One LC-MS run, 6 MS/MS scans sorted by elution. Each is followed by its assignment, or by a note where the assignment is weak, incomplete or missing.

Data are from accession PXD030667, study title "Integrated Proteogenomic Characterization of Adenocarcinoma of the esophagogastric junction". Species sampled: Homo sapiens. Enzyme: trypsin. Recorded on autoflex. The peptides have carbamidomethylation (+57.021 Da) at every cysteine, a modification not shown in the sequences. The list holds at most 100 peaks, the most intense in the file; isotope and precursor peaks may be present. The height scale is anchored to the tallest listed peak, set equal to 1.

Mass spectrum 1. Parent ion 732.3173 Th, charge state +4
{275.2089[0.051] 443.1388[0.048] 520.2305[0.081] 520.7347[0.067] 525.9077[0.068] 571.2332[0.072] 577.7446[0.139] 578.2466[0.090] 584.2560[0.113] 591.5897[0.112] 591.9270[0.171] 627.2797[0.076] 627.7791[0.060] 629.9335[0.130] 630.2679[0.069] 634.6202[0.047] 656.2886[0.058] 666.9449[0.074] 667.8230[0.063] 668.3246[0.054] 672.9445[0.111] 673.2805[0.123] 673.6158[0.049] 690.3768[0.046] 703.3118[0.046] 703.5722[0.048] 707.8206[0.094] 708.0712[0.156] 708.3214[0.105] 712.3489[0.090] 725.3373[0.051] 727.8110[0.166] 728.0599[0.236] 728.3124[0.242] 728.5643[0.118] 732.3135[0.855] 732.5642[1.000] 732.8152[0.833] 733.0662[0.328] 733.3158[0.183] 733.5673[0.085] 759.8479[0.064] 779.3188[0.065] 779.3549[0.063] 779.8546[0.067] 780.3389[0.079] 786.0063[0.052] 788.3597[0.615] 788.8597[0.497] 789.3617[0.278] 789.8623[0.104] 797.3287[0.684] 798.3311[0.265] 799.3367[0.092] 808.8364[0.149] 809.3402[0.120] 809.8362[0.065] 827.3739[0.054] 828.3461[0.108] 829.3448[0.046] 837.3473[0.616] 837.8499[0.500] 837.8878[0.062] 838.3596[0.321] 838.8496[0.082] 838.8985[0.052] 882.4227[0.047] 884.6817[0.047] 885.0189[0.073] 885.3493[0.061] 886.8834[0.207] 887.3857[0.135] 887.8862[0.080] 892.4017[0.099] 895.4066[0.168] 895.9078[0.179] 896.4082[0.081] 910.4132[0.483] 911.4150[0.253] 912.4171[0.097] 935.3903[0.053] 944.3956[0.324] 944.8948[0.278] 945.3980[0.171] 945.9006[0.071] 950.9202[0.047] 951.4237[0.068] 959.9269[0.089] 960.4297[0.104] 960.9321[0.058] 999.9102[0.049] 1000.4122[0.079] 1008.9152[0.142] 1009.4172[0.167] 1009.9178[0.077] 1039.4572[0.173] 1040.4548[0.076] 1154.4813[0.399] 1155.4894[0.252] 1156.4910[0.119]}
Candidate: no confident match

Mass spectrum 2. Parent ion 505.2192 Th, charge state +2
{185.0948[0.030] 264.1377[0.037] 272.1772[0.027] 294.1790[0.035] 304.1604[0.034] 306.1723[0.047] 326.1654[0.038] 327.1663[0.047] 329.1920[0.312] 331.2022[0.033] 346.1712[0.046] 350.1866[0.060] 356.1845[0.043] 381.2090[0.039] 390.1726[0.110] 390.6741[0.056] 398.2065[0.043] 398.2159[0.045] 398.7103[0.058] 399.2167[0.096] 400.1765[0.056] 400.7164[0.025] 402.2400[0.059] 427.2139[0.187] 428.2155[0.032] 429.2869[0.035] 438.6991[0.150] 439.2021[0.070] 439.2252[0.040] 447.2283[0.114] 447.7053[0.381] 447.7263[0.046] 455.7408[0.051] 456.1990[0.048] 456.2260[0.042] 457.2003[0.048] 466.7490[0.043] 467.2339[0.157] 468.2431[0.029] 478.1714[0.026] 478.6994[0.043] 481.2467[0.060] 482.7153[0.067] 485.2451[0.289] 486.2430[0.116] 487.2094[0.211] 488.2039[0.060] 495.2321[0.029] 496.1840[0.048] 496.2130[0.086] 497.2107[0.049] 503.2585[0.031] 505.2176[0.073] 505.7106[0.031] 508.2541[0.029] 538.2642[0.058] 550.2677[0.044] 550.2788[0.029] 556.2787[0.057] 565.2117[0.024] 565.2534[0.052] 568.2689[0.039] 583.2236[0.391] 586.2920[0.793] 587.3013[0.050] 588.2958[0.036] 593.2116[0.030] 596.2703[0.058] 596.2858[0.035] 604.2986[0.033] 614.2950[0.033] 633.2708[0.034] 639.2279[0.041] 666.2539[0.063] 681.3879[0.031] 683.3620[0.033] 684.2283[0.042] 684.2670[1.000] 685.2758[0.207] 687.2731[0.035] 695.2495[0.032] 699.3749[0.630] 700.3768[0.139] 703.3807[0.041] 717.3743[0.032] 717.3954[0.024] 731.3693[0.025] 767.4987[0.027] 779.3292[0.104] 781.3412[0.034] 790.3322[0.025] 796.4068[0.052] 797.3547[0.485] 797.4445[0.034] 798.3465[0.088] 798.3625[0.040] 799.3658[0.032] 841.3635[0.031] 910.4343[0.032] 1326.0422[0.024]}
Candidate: DPLTSS[+79.9663]PGR [0.99]
Ion assignments: 684.2670 [y6] | 586.2920 [y6-H3PO4] | 699.3749 [y7-H3PO4] | 797.3547 [y7] | 583.2236 [y5] | 447.7053 [y8^2] | 329.1920 [y3] | 485.2451 [y5-H3PO4] | 685.2758 [y6 iso1] | 427.2139 [b4] | 438.6991 [y8-H2O^2] | 700.3768 [y7-H3PO4 iso1] | 390.1726 [y7-H2O^2] | 779.3292 [y7-H2O] | 496.2130 [prec-H2O^2] | 505.2176 [prec^2] | 439.2021 [y8-H2O^2 iso1] | 666.2539 [y6-H2O] | 350.1866 [y7-H3PO4^2] | 398.7103 [y8-H3PO4^2] | 390.6741 [y7-H2O^2 iso1] | 496.1840 [y4] | 398.2159 [y4-H3PO4] | 456.2260 [prec-H3PO4^2] | 798.3625 [y7 iso1] | 326.1654 [b3] | 428.2155 [b4 iso1] | 799.3658 [y7 iso2] | 185.0948 [a2] | 478.1714 [y4-H2O] | 565.2117 [y5-H2O]

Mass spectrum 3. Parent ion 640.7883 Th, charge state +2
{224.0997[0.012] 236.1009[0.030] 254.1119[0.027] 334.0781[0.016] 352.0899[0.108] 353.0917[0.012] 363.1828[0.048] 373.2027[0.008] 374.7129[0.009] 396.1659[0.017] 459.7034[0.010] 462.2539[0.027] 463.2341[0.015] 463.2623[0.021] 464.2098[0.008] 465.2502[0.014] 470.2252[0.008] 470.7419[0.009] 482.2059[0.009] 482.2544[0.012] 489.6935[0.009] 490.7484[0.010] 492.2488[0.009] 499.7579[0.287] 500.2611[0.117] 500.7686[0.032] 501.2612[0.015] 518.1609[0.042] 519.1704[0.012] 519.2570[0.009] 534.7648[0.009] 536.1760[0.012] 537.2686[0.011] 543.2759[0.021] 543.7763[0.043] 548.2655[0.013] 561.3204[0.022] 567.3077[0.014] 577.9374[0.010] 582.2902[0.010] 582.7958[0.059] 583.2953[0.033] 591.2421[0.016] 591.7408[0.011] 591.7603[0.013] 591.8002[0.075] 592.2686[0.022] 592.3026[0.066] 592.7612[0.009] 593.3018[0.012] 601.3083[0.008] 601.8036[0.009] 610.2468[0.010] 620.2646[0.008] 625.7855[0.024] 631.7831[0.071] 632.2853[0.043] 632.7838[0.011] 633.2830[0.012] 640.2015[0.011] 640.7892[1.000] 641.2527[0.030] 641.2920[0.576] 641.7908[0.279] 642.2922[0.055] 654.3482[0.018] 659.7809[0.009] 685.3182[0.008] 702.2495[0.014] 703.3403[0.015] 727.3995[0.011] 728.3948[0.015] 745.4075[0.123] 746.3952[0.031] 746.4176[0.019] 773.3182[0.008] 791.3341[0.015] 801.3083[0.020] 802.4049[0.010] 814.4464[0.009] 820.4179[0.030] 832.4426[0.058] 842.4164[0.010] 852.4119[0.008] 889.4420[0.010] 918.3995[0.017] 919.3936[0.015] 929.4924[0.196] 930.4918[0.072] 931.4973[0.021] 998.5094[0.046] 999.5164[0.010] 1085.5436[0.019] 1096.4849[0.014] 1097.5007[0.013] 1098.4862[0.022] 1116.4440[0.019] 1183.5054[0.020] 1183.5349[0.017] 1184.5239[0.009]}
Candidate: PSS[+79.9663]PSPSVVSEK [0.99]
Ion assignments: 640.7892 [prec^2] | 641.2920 [prec^2 iso1] | 499.7579 [y10-H3PO4^2] | 641.7908 [prec^2 iso2] | 929.4924 [y9] | 745.4075 [y7] | 500.2611 [y10-H3PO4^2 iso1] | 352.0899 [b3] | 591.8002 [prec-H3PO4^2] | 930.4918 [y9 iso1] | 631.7831 [prec-H2O^2] | 592.3026 [prec-H3PO4^2 iso1] | 832.4426 [y8] | 642.2922 [prec^2 iso3] | 363.1828 [y3] | 998.5094 [y10-H3PO4] | 632.2853 [prec-H2O^2 iso1] | 518.1609 [b5-H2O] | 820.4179 [b9-H3PO4] | 462.2539 [y4] | 254.1119 [b3-H3PO4] | 592.2686 [y11^2] | 561.3204 [y5] | 931.4973 [y9 iso2] | 543.2759 [y11-H3PO4^2] | 801.3083 [b8-H2O] | 746.4176 [y7 iso1] | 1085.5436 [y11-H3PO4] | 1116.4440 [b11-H2O] | 918.3995 [b9] | 1183.5349 [y11] | 334.0781 [b3-H2O] | 728.3948 [y7-NH3] | 702.2495 [b7-H2O] | 465.2502 [y9^2] | 1096.4849 [y10] | 633.2830 [prec-H2O^2 iso3] | 353.0917 [b3 iso1] | 536.1760 [b5] | 632.7838 [prec-H2O^2 iso2] | 727.3995 [y7-H2O] | 999.5164 [y10-H3PO4 iso1] | 814.4464 [y8-H2O] | 373.2027 [y7^2]

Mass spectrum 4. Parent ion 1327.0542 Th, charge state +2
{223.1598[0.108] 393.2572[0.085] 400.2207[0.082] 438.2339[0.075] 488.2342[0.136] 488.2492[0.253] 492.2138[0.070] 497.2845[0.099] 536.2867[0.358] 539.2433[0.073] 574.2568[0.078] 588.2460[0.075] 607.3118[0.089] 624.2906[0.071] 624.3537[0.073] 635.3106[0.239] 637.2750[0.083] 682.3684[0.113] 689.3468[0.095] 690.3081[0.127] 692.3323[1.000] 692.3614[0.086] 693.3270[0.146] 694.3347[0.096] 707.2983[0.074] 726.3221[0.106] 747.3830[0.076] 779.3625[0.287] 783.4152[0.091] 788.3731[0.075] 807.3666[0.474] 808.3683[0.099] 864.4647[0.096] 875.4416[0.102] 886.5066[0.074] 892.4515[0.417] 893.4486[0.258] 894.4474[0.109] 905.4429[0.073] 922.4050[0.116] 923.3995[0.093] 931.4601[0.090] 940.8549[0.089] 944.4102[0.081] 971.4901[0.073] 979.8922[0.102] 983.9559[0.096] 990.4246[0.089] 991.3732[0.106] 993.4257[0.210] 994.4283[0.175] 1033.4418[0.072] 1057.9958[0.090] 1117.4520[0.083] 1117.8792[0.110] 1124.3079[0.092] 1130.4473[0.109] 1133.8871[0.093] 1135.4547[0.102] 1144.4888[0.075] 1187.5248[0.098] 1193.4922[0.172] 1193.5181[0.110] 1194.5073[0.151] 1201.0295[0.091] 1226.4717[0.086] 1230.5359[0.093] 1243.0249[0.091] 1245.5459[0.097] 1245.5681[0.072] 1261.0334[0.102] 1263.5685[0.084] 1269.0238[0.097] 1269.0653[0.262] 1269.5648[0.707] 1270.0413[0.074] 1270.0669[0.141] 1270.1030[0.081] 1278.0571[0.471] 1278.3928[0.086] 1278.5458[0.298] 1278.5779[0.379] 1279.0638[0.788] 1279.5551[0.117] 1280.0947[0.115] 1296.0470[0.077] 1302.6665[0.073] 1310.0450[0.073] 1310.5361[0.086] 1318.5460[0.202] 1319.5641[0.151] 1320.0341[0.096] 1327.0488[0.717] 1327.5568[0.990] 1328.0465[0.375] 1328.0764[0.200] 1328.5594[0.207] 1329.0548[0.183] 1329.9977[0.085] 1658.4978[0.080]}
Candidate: HIGLDSSS[+79.9663]IGSGPGDAEADDGFPESR [0.30]; else HIGLDSSSIGS[+79.9663]GPGDAEADDGFPESR [0.25]; else HIGLDSS[+79.9663]SIGSGPGDAEADDGFPESR [0.20]; else HIGLDS[+79.9663]SSIGSGPGDAEADDGFPESR [0.15]
The doubt is over which residue is modified.
Ion assignments (first sequence): 692.3323 [y6] | 807.3666 [y7] | 1278.0571 [prec-H3PO4^2] | 892.4515 [b9-H3PO4] | 536.2867 [b5] | 779.3625 [b8-H3PO4] | 893.4486 [b9-H3PO4 iso1] | 488.2492 [y4] | 635.3106 [y5] | 993.4257 [y9] | 1318.5460 [prec-NH3^2] | 994.4283 [y9 iso1] | 1193.4922 [y24-NH3^2] | 922.4050 [y8] | 1193.5181 [y11] | 894.4474 [b9-H3PO4 iso2] | 223.1598 [a2] | 808.3683 [y7 iso1] | 990.4246 [b9]

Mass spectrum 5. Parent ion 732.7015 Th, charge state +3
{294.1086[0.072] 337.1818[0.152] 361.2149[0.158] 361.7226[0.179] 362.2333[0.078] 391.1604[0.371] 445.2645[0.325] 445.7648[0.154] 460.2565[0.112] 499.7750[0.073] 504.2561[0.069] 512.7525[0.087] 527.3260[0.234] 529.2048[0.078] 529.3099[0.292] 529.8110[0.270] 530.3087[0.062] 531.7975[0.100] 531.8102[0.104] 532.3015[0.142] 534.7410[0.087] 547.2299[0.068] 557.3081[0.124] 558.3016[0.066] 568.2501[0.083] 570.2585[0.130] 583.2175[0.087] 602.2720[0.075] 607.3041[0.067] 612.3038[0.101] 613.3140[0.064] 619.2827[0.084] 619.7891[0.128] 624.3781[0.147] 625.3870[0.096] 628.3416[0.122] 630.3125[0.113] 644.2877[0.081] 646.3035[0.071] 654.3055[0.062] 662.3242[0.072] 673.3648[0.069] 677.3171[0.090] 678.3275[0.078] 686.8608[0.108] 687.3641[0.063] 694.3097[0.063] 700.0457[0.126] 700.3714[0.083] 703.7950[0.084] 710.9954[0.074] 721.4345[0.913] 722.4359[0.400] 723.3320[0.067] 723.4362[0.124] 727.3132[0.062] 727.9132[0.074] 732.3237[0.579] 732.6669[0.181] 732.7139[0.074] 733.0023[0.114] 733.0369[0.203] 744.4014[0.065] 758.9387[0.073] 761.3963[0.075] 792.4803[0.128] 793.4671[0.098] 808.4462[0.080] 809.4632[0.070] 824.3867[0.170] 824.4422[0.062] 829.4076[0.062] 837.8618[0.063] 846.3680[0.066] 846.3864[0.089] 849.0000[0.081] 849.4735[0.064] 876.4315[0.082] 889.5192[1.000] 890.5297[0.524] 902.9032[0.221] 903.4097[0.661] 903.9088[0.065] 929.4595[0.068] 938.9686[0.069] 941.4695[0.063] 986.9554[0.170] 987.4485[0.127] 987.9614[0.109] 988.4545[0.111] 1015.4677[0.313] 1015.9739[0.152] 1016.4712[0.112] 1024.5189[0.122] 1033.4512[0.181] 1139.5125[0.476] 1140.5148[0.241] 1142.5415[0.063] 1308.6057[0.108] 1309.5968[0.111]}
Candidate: SLNST[+79.9663]PPPPPAPAPAPPPALAR [0.35]; else S[+79.9663]LNSTPPPPPAPAPAPPPALAR [0.30]; else SLNS[+79.9663]TPPPPPAPAPAPPPALAR [0.25]
The doubt is over which residue is modified.
Ion assignments (first sequence): 889.5192 [y9] | 721.4345 [y7] | 890.5297 [y9 iso1] | 1139.5125 [b11] | 722.4359 [y7 iso1] | 445.2645 [y9^2] | 529.3099 [y11^2] | 529.8110 [y11^2 iso1] | 1140.5148 [b11 iso1] | 527.3260 [y5] | 361.2149 [y7^2] | 445.7648 [y9^2 iso1] | 624.3781 [y6] | 792.4803 [y8] | 700.0457 [prec-H3PO4^3] | 723.4362 [y7 iso2] | 557.3081 [internal-PPPPPA] | 460.2565 [internal-PPPPA] | 625.3870 [y6 iso1] | 583.2175 [b5] | 732.7139 [prec^3] | 758.9387 [y16^2] | 941.4695 [y19^2] | 530.3087 [y11^2 iso2]

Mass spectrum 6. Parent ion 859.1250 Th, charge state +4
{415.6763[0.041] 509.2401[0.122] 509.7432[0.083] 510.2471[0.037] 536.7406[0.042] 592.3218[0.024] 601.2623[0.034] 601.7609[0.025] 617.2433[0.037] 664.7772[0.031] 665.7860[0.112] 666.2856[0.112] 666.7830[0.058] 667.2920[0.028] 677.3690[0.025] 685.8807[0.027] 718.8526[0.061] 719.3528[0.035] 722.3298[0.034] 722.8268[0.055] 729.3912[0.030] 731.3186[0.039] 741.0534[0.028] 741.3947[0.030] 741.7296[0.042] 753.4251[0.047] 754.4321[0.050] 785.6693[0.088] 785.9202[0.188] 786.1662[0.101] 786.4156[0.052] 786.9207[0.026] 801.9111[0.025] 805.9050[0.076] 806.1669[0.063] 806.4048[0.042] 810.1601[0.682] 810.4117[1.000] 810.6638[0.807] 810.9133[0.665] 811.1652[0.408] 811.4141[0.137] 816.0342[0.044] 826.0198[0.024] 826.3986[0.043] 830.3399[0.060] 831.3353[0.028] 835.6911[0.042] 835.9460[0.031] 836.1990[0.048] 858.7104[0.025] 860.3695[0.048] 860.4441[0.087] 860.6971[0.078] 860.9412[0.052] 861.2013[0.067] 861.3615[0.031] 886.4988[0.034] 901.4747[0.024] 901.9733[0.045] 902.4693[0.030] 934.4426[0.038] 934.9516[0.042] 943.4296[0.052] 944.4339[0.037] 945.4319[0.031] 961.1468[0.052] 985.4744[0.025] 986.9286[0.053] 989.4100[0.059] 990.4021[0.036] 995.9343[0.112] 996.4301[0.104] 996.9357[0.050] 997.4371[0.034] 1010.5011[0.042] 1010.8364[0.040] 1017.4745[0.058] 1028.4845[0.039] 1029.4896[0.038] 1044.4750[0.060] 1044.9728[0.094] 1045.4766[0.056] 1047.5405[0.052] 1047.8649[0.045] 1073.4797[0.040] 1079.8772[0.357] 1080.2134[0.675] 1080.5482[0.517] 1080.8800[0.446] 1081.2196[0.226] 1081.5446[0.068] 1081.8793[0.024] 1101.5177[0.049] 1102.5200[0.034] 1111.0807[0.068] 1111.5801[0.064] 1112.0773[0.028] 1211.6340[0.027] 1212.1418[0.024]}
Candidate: M[+15.9949]THPEFAIEEELPRT[+79.9663]PLLDEEEEENPDK [0.55]; else anything else [0.45]
Ion assignments: 665.7860 [b11^2] | 995.9343 [y16^2] | 666.2856 [b11^2 iso1] | 996.4301 [y16^2 iso1] | 1044.9728 [b17^2 iso1] | 1044.4750 [b17^2] | 830.3399 [b7] | 989.4100 [y8] | 666.7830 [b11^2 iso2] | 1045.4766 [b17^2 iso2] | 722.8268 [b12^2 iso1] | 986.9286 [y16-H2O^2] | 943.4296 [b8] | 996.9357 [y16^2 iso2] | 536.7406 [b9^2] | 415.6763 [b7^2] | 731.3186 [y6] | 617.2433 [y10^2] | 944.4339 [b8 iso1] | 997.4371 [y16^2 iso3] | 601.2623 [b10^2] | 722.3298 [b12^2] | 664.7772 [y11-H2O^2] | 945.4319 [b8 iso2] | 601.7609 [b10^2 iso1]